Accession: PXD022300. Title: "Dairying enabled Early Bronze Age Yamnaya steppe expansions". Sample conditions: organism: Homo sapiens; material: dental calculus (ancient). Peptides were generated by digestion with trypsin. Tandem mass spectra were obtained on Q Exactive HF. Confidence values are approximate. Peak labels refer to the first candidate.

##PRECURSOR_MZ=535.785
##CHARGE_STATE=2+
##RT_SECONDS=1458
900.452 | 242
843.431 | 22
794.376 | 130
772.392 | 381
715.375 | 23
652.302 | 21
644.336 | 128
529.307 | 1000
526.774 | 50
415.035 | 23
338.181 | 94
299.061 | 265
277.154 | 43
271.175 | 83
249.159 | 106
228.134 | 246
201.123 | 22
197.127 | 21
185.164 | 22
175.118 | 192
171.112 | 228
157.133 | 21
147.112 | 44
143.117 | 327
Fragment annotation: 175.118 y1+ | 529.307 y5+ | 644.336 y6+ | 715.375 y7+ | 772.392 y8+ | 843.431 y9+ | 900.452 y10+ | 171.112 b2+ | 228.134 b3+ | 338.181 b5-H2O+ | 143.117 a2+ | 526.774 precursor-H2O++ | 201.123 internal SI
Matches:
* GLGAGADPSIGR - confident
Mods: none; Molecular formula: C44H75N15O16; Monoisotopic mass: 1069.5516 Da; Matched intensity: 79%; Neutral mass: 1069.555 Da; Order not shown by the fragments: G1-L2, P8-G11